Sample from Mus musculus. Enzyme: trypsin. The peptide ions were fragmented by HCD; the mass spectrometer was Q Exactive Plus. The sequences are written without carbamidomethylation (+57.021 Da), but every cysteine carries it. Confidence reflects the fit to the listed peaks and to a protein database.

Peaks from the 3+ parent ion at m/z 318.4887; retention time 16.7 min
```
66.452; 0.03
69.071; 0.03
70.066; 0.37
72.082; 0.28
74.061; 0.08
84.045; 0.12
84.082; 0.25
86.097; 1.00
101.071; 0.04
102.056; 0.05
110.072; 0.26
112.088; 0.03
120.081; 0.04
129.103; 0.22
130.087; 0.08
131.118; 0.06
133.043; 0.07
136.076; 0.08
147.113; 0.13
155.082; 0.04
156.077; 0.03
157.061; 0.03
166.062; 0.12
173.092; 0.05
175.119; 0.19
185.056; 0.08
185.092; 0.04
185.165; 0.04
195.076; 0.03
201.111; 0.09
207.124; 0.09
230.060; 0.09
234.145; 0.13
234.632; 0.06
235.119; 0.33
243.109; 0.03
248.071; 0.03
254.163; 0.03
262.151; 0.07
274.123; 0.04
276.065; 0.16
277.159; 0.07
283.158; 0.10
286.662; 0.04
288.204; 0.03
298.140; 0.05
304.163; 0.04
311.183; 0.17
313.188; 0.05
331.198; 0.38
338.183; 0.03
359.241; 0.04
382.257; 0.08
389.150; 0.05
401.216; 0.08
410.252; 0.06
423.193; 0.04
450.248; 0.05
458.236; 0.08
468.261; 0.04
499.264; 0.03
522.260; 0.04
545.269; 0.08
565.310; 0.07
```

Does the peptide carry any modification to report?
No, none to report.

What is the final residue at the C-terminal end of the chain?
It is lysine (K).

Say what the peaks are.
147.113	y1+ +K
74.061	y1++
234.145	y2+ +S
331.198	y3+ +P
468.261	y4+ +H
234.632	y4++
565.310	y5+ +P
283.158	y5++
274.123	b2+ +LC
389.150	b3+ +D
129.103	y1-H2O+
130.087	y1-NH3+
313.188	y3-H2O+
450.248	y4-H2O+
185.092	internal PS
207.124	internal PH-CO
235.119	internal PH
248.071	internal CD-CO
276.065	internal CD
70.066	immonium P
84.082	immonium K-NH3
86.097	immonium L/I
110.072	immonium H
133.043	immonium C(cam)

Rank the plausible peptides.
#1 LCDPHPSK (0.99)

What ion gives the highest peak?
m/z 86.097, ion immonium L/I, the immonium ion of leucine or isoleucine.

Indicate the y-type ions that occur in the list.
y1, y2, y3, y4 and y5.

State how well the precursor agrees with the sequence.
theoretical_mz=318.4885; error=+0.6 ppm.

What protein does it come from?
Ubiquitin-protein ligase E3A (Ube3a, O08759), residues 80 to 87.